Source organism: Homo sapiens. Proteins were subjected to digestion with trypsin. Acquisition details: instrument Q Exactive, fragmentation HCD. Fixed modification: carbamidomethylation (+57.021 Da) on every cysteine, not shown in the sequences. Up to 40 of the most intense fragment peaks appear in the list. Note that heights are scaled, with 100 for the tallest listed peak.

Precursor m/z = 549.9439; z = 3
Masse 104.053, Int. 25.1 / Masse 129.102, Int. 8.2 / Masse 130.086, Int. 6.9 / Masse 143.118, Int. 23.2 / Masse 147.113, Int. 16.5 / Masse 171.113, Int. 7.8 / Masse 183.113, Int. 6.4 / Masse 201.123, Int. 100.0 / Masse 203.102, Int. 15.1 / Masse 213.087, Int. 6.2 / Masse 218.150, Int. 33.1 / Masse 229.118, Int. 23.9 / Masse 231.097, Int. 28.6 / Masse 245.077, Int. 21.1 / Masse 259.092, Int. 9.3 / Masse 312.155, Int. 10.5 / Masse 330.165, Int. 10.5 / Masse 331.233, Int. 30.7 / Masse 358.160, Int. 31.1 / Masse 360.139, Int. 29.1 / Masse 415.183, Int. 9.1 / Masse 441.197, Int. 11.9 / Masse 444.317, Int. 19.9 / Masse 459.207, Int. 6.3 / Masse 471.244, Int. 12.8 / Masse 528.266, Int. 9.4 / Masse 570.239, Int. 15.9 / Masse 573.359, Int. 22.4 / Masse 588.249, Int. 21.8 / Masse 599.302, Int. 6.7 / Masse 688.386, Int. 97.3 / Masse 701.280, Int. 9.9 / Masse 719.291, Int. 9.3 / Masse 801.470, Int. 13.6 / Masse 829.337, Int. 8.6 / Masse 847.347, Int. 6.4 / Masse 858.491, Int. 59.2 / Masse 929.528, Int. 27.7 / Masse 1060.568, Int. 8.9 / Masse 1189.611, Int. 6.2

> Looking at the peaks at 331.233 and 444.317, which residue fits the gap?
The gap is 113.084, which matches leucine or isoleucine (L/I), residue mass 113.084.

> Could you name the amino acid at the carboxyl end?
K = lysine.

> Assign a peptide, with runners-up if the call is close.
N[Deamidated]LTEEMAGLDEIIAK
P(correct): 0.99

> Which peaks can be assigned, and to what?
104.053 [immonium M]; 129.102 [y1-H2O+]; 130.086 [y1-NH3+]; 143.118 [internal-GL-CO]; 147.113 [y1+]; 171.113 [internal-GL]; 201.123 [a2+]; 203.102 [internal-TE-CO]; 213.087 [internal-TE-H2O]; 218.150 [y2+]; 229.118 [b2+]; 231.097 [internal-TE]; 245.077 [internal-DE]; 259.092 [internal-EE]; 312.155 [b3-H2O+]; 330.165 [b3+]; 331.233 [y3+]; 358.160 [internal-LDE]; 360.139 [internal-TEE]; 415.183 [internal-GLDE]; 441.197 [b4-H2O+]; 444.317 [y4+]; 459.207 [b4+]; 471.244 [internal-LDEI]; 570.239 [b5-H2O+]; 573.359 [y5+]; 588.249 [b5+]; 688.386 [y6+]; 701.280 [b6-H2O+]; 719.291 [b6+]; 801.470 [y7+]; 829.337 [b8-H2O+]; 847.347 [b8+]; 858.491 [y8+]; 929.528 [y9+]; 1060.568 [y10+]; 1189.611 [y11+]